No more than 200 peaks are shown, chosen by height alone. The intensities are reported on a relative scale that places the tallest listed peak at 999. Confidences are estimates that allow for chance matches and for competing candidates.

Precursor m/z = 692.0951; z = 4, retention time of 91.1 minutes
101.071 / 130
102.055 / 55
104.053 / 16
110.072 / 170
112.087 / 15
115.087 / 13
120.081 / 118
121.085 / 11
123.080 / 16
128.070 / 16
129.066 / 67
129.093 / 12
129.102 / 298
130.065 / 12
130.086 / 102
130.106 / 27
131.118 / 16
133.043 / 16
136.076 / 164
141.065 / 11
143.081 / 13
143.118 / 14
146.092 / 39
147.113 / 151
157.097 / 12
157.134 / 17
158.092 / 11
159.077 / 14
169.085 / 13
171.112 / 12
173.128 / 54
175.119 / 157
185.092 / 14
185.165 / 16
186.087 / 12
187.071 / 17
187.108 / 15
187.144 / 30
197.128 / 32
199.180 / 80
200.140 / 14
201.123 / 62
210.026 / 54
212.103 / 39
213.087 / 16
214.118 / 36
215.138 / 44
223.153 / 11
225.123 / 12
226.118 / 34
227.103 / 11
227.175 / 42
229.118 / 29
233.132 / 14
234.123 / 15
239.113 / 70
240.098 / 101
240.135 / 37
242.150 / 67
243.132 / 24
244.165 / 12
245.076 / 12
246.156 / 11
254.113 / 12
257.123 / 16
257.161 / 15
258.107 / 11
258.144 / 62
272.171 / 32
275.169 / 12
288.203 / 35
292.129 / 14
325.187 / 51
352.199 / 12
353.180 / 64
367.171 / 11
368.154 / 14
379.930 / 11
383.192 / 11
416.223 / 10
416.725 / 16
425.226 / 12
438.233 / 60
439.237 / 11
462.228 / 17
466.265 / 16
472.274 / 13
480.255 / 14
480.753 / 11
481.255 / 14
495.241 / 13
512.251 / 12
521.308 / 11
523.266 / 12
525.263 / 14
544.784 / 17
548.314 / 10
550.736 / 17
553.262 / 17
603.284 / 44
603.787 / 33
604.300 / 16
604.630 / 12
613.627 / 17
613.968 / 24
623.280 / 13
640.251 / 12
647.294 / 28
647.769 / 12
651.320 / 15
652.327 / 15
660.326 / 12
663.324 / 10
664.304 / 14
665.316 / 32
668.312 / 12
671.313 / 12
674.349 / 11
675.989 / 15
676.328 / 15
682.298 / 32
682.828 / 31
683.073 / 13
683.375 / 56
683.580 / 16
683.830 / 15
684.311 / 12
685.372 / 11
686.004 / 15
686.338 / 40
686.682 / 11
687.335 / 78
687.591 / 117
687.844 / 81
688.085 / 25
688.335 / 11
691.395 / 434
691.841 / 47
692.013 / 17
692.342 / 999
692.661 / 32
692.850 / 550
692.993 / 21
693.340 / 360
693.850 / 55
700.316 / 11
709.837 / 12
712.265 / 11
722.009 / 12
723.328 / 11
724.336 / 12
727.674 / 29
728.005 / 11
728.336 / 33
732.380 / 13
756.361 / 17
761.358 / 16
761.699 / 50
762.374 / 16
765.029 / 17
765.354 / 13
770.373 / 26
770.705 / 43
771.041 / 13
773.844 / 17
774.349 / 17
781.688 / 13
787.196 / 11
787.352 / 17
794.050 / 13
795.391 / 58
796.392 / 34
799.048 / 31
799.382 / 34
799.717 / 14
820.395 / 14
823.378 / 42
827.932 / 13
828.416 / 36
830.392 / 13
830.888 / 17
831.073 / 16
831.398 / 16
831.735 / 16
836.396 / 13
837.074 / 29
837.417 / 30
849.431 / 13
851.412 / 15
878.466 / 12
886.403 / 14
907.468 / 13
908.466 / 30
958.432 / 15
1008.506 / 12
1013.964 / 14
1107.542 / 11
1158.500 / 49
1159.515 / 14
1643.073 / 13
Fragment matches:
147.11,y1 +K
275.17,y2 +Q
438.23,y3 +Y
553.26,y4 +D
682.30,y5 +E
795.39,y6 +L
908.47,y7 +L
523.27,y8^2 +H
773.84,y12^2
830.39,y13^2 +L
958.43,y15^2 +QQ
727.67,y17^3 +HQ
761.36,y18^3 +T
799.05,y19^3 +L
257.12,b2 +QQ
425.23,b7^2
674.35,b11^2
129.10,y1-18
130.09,y1-17
257.16,y2-18
258.14,y2-17
700.32,y11-18^2
1013.96,y16-17^2
239.11,b2-18
240.10,b2-17
352.20,b3-18
353.18,b3-17
466.27,b4-17
416.22,b7-18^2
416.73,b7-17^2
480.26,b8-18^2
544.78,b9-17^2
851.41,b14-18^2
101.07,a1
687.34,prec-18^4
687.59,prec-17^4
691.84,prec^4
367.17,int(THQ)
102.06,immonium E
110.07,immonium H
136.08,immonium Y
130.11,y1-18 13C
439.24,y3 13C
480.75,b8-18^2 13C
687.84,prec-17^4 13C
728.01,y17^3 13C
761.70,y18^3 13C
774.35,y12^2 13C
796.39,y6 13C
799.38,y19^3 13C
799.72,y19^3 13C2
830.89,y13^2 13C
Likeliest peptide: QQILTHQQQLEEQDHLLEDYQK with an M+1 precursor
Confidence: high, 90%
Calculated mass: 2763.3464 Da; Matched intensity: 30%; Backbone bonds with an ion: 16 of 21; Source protein: A-kinase anchor protein 9 (AKAP9, Q99996); Order not fixed by the main ion series: H6-Q7, E12-D14

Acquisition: Species sampled: Homo sapiens. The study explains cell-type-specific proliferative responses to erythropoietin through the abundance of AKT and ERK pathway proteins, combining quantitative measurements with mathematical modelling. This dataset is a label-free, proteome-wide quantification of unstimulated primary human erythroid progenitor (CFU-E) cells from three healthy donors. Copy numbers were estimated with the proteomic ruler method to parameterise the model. Sample conditions: strain: primary erythroid progenitor (CFU-E) cells; material: whole cell lysate; clinical group: healthy donor; treatment: unstimulated, growth factor deprived; method: label-free LC-MS/MS, Q Exactive. The proteins had been digested by trypsin. Spectra were acquired by HCD fragmentation.